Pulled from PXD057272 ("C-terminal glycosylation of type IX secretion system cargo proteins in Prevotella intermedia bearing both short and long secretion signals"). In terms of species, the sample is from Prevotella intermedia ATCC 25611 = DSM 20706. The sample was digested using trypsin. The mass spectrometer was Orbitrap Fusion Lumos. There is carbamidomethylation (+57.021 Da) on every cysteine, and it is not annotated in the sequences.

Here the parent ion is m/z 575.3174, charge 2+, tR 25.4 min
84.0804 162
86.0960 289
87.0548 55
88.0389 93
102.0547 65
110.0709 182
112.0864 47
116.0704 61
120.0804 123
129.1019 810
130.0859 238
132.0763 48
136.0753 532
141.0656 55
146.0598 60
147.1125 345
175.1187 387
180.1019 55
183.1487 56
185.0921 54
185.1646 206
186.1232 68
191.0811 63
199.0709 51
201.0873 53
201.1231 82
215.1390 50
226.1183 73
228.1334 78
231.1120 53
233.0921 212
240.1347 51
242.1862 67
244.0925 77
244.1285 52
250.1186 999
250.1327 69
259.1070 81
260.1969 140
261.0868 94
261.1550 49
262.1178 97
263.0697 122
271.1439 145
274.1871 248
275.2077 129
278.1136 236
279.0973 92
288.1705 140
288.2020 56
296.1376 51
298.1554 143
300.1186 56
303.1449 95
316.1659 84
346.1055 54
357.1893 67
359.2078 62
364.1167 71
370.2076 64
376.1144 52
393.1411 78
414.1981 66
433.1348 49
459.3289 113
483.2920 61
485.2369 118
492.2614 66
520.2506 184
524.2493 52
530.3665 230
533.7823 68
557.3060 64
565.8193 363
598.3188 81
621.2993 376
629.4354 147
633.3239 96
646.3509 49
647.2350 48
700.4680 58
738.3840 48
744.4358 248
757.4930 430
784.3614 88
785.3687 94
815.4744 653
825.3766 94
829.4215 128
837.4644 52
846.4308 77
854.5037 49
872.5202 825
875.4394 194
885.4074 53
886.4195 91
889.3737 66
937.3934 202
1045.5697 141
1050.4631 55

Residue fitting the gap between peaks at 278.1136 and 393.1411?
Delta = 115.0275; match: aspartate (D) (residue mass 115.0269).

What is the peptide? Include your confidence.
#1 NYDGAVAALKK - confident

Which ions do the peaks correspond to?
84.0804 is imm. K-NH3; 86.0960 is imm. L/I; 87.0548 is a1; 88.0389 is imm. D; 129.1019 is y1-H2O; 130.0859 is y1-NH3; 136.0753 is imm. Y; 147.1125 is y1; 228.1334 is internal GAV; 244.0925 is internal DGA; 250.1186 is a2; 261.0868 is b2-NH3; 275.2077 is y2; 278.1136 is b2; 376.1144 is b3-NH3; 393.1411 is b3; 433.1348 is b4-NH3; 459.3289 is y4; 530.3665 is y5; 629.4354 is y6; 700.4680 is y7; 757.4930 is y8; 854.5037 is y9-H2O; 872.5202 is y9
Looks chimeric with: M(+15.99)DTYPYADR (2+), giving 175.1187 is y1; 263.0697 is b2; 364.1167 is b3; 524.2493 is y4; 621.2993 is y5; 784.3614 is y6; 885.4074 is y7